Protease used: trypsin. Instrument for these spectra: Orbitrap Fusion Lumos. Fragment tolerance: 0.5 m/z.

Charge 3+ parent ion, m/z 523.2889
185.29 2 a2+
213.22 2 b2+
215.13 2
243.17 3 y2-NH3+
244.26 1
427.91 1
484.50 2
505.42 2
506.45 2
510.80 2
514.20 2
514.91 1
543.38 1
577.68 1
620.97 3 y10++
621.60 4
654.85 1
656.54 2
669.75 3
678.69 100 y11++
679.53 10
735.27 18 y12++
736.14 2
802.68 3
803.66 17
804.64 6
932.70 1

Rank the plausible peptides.
VLDSWIHLSQELK, 99%

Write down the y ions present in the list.
y10, y11 and y12.